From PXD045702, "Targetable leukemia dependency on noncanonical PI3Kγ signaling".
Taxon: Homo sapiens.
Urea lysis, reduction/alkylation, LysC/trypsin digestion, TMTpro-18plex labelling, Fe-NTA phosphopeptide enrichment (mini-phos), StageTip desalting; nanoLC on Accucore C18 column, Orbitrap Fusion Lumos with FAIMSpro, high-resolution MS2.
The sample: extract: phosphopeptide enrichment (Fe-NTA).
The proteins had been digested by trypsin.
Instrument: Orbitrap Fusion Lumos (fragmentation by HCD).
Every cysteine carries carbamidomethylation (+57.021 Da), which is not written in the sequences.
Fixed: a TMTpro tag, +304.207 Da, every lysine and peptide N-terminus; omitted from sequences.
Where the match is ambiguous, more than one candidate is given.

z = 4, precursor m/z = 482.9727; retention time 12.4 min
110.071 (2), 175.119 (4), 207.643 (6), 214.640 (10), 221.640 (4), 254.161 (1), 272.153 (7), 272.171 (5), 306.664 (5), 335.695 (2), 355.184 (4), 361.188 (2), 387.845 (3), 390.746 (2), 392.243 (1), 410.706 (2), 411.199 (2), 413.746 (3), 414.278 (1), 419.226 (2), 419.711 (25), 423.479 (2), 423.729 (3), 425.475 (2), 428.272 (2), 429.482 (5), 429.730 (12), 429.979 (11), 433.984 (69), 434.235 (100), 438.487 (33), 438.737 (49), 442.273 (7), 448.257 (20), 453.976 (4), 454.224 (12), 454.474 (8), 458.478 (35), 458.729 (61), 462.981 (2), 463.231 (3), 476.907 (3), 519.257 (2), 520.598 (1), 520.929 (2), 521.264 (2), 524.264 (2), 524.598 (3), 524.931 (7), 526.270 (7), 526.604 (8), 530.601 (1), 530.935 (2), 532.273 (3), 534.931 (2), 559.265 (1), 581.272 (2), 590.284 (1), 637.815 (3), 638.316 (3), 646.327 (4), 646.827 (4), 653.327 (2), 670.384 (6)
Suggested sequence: HLDRS[+79.9663]PES[+79.9663]DRPR
Probability: 0.99
Runners-up: none found
PTMs: phosphorylation on S5 and phosphorylation on S8
Elemental formula: C67[13C]7H124N24[15N]2O30P2
Monoisotopic mass: 1927.8627 Da
Error: -0.5 ppm
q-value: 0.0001
From protein: RNA-binding protein 15 (RBM15, Q96T37)
Residues: 652-663
Species: Homo sapiens
Precursor neutral mass: 1927.862 Da
Residues the ladder does not order: L2-D3, S5-S8
Ion assignments:
110.071 2 Imm-H
175.119 4 y1
207.643 6 ?
214.640 10 y3^2+
221.640 4 b1^2+
254.161 1 y2-H2O
272.153 7 y4^2+
272.171 5 y2
306.664 5 y5-H3PO4^2+
335.695 2 b3^2+
355.184 4 ?
361.188 2 ?
387.845 3 ?
390.746 2 ?
392.243 1 ?
410.706 2 ?
411.199 2 ?
413.746 3 b4^2+
414.278 1 a1
419.226 2 ?
419.711 25 y7-H3PO4^2+
423.479 2 ?
423.729 3 ?
425.475 2 ?
428.272 2 y3
429.482 5 ?
429.730 12 ?
429.979 11 ?
433.984 69 ?
434.235 100 ?
438.487 33 ?
438.737 49 ?
442.273 7 b1
448.257 20 b5-H3PO4^2+
453.976 4 ?
454.224 12 ?
454.474 8 ?
458.478 35 p-H3PO4^4+
458.729 61 p-H3PO4^4+ M+1
462.981 2 ?
463.231 3 ?
476.907 3 ?
519.257 2 ?
520.598 1 ?
520.929 2 ?
521.264 2 ?
524.264 2 ?
524.598 3 ?
524.931 7 ?
526.270 7 y4-NH3
526.604 8 ?
530.601 1 ?
530.935 2 ?
532.273 3 ?
534.931 2 ?
559.265 1 ?
581.272 2 ?
590.284 1 ?
637.815 3 ?
638.316 3 ?
646.327 4 ?
646.827 4 ?
653.327 2 ?
670.384 6 b3